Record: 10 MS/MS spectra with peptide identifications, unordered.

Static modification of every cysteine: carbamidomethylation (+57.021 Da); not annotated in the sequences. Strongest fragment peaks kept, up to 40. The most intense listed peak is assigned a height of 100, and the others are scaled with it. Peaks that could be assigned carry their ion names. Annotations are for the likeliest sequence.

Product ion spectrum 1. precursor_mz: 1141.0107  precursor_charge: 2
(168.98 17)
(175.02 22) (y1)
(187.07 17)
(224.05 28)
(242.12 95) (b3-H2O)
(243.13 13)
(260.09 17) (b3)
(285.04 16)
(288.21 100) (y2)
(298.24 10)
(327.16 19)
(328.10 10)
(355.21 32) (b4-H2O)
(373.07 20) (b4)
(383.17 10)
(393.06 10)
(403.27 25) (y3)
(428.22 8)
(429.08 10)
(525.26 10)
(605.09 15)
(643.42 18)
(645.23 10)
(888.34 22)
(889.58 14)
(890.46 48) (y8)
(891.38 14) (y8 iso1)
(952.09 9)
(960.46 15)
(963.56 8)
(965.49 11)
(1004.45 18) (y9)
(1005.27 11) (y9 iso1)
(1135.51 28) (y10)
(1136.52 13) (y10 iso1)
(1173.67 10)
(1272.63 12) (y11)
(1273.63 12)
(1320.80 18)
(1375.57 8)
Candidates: {"ASTIMPSSSFHMNPTSSDDLR": 0.99}
Theoretical neutral mass: 2280.0151 Da
Observed mass: 2280.007 Da
Residues the ladder does not order: A1-T3, M5-F10, P14-D18

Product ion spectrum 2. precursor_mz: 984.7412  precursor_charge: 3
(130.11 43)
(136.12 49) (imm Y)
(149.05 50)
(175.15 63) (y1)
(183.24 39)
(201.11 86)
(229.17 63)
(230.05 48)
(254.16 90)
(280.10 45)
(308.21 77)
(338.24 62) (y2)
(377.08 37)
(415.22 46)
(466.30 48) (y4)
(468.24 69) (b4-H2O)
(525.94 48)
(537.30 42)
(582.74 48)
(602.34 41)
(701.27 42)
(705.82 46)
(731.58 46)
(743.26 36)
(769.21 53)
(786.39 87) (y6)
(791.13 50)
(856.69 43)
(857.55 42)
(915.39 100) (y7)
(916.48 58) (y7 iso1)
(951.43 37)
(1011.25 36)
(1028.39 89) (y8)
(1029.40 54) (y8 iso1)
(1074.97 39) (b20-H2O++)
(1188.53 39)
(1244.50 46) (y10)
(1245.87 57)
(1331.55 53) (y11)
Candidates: {"MCPPLCSYSGLNGSPSSELECCGAYR": 0.90}
Theoretical neutral mass: 2951.2017 Da
Observed mass: 2951.202 Da
Residues the ladder does not order: M1-P15, S17-E18, G23-A24

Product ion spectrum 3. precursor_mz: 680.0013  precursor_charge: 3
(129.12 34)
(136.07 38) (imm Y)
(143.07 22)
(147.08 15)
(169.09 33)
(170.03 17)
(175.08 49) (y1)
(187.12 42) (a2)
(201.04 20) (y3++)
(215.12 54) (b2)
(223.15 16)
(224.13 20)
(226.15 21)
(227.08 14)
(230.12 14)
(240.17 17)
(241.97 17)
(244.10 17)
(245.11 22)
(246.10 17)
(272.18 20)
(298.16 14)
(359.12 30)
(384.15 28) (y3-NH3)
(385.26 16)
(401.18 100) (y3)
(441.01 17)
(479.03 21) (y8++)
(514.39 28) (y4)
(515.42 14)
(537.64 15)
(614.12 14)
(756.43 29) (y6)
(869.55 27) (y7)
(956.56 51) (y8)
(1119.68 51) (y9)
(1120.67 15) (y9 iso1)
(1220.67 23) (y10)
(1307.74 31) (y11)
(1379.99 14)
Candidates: {"VDENMAASTYSLNKIPER": 0.99}
Theoretical neutral mass: 2036.9837 Da
Observed mass: 2036.982 Da
Residues the ladder does not order: V1-D2, E3-A7, N13-K14, P16-E17

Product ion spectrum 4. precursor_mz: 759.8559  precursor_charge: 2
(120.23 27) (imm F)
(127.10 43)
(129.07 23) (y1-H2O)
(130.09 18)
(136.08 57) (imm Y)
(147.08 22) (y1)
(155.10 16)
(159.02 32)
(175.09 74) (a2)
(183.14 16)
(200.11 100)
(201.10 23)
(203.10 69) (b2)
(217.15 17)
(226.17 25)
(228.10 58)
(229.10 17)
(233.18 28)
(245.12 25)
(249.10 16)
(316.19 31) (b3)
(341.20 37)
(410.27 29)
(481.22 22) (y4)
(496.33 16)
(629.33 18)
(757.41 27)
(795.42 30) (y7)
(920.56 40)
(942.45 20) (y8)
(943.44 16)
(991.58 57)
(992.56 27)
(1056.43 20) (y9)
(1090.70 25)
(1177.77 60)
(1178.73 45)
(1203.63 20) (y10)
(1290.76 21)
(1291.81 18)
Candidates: {"AMIFNFGEQNGYK": 0.99}
Theoretical neutral mass: 1517.6973 Da
Observed mass: 1517.697 Da
Residues the ladder does not order: A1-M2, G7-Q9, N10-Y12

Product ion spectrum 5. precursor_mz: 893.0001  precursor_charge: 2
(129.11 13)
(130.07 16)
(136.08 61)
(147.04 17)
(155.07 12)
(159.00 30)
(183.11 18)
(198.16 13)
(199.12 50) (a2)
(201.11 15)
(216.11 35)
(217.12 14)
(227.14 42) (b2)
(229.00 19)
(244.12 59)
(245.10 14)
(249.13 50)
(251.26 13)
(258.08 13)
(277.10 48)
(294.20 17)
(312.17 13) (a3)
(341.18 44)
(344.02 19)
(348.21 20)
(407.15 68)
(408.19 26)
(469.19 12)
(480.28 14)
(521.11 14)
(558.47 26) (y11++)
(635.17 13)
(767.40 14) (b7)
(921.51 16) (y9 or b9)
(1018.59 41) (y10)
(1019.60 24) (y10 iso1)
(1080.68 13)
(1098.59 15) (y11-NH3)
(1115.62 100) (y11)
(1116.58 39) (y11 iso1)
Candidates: {"LLLDTNPPGGVVLSSFR": 0.90}
Theoretical neutral mass: 1783.9832 Da
Observed mass: 1783.986 Da
Residues the ladder does not order: L3-N6, P8-R17

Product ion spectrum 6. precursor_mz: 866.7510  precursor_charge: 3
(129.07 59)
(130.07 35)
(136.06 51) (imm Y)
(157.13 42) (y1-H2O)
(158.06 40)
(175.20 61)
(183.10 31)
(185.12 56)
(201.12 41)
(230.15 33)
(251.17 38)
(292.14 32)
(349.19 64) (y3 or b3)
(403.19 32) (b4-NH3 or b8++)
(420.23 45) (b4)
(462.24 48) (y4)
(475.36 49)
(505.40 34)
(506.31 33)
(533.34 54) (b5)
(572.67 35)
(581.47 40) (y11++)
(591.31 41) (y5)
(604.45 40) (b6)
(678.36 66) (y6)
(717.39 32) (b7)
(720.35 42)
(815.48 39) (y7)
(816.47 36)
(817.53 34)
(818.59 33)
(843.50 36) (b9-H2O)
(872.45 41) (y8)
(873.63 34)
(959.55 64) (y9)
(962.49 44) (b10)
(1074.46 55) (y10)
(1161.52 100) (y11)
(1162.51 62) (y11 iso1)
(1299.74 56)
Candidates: {"KGYALALSGTVDNFSDSGHSEISSR": 0.99}
Theoretical neutral mass: 2597.2358 Da
Observed mass: 2597.231 Da
Residues the ladder does not order: K1-A4, S8-T10, V11-F14, I22-R25

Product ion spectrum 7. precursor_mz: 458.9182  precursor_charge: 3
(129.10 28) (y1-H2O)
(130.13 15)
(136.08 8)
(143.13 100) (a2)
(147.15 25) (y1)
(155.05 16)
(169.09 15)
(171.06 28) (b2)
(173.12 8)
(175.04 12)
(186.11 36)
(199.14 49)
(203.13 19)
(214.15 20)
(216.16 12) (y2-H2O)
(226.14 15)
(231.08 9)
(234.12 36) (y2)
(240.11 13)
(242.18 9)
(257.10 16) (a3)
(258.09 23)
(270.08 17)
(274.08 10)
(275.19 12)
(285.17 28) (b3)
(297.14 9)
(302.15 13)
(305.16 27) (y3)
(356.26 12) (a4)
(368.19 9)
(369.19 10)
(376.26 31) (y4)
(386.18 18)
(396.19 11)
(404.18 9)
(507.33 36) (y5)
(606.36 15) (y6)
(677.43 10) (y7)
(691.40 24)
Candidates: {"GLNVAATAAVMAASK": 0.99}
Theoretical neutral mass: 1373.7337 Da
Observed mass: 1373.733 Da
Residues the ladder does not order: G1-L2, V4-A8

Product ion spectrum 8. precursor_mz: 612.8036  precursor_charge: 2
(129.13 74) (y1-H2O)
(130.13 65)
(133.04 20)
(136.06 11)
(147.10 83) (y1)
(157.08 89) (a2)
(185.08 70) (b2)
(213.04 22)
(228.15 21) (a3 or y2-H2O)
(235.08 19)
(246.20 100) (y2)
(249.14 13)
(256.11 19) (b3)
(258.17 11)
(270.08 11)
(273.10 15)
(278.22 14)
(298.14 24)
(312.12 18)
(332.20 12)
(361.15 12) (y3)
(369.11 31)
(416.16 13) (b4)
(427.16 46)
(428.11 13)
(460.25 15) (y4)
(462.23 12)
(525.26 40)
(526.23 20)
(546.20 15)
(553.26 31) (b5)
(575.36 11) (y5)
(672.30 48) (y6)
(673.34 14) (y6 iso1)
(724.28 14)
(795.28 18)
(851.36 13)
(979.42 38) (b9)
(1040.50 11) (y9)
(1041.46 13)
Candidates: {"ALACHPDVDVK": 0.99}
Theoretical neutral mass: 1223.5969 Da
Observed mass: 1223.593 Da
Residues the ladder does not order: A1-L2

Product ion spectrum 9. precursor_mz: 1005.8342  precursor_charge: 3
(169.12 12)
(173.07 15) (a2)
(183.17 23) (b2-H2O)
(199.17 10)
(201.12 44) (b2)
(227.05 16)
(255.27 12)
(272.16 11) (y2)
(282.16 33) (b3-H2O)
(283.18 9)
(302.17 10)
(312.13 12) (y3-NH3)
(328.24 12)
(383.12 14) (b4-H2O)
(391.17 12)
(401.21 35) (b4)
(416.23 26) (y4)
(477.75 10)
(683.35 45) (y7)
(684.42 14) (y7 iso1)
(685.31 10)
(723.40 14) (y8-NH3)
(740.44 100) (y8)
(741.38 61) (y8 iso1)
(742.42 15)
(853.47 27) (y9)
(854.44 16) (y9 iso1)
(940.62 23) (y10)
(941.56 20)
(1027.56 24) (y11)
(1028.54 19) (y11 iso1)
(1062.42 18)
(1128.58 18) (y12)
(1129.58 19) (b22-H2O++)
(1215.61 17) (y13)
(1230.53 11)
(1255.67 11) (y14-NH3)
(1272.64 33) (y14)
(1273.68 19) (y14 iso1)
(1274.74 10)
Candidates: {"VTVTPAPETTENFQDLGSTSSLGPGISGPR": 0.90}
Theoretical neutral mass: 3014.4833 Da
Observed mass: 3014.481 Da
Residues the ladder does not order: V1-T2, V3-T4, P5-L16, P24-I26, S27-G28, P29-R30

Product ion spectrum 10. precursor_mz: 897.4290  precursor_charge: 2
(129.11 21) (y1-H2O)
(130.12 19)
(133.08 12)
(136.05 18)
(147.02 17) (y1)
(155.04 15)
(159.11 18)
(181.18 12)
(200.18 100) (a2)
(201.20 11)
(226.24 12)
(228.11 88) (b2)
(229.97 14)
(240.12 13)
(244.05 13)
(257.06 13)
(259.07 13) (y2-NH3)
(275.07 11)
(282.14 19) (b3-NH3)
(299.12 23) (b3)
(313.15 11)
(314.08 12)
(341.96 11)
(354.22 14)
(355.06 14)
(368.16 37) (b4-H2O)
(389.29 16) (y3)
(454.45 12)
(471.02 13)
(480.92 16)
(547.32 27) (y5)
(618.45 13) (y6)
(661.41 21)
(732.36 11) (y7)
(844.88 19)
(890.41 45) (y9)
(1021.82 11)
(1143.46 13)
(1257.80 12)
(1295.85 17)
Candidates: {"NIASICNMGTNASALEK": 0.99}
Theoretical neutral mass: 1792.8448 Da
Observed mass: 1792.843 Da
Residues the ladder does not order: N1-I2, S4-M8, G9-T10, S13-A14, L15-E16

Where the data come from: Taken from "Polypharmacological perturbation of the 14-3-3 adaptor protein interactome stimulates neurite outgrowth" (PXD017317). This sample is of Rattus norvegicus origin. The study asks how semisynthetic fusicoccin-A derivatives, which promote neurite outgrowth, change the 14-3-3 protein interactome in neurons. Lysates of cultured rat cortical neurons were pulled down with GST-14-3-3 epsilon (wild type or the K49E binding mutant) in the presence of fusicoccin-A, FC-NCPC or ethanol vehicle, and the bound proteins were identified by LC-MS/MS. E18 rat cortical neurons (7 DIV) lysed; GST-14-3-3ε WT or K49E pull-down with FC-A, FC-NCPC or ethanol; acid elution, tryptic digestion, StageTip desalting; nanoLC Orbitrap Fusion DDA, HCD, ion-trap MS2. Proteolysis was carried out with trypsin. Mass spectrometer: Orbitrap Fusion. MS2 resolution: low (0.5 m/z tolerance).